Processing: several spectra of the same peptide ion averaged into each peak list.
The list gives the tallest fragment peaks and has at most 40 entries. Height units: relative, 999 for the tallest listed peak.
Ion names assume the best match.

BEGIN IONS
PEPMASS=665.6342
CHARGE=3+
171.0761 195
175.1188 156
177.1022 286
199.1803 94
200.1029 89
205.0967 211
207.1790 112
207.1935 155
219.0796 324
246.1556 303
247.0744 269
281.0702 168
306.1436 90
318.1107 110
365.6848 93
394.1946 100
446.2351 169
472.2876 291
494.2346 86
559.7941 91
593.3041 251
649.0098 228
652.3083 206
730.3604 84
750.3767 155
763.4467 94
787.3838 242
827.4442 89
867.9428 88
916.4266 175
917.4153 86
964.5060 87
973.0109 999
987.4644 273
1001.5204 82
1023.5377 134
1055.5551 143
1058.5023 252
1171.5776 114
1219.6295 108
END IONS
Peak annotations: 175.12 = y1, 200.10 = internal AQ, 219.08 = a2, 246.16 = y2, 247.07 = b2, 318.11 = b3, 365.68 = y6^2, 394.19 = y7^2, 446.24 = y4, 494.23 = y9^2, 593.30 = y5, 730.36 = y6, 787.38 = y7, 916.43 = y8, 917.42 = y8 isotope, 987.46 = y9, 1058.50 = y10, 1171.58 = y11
Call: DMAQM[Oxidation]CKLAAEGHFAEAR
P(correct): 0.98
PTMs: oxidation on M5 | Elemental formula: C82H131N25O27S3 | Intensity explained: 44% | Protein match: 4-hydroxy-tetrahydrodipicolinate synthase (dapA, P0A6L2)

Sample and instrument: Sample organism: Escherichia coli. The method of fragmentation was HCD.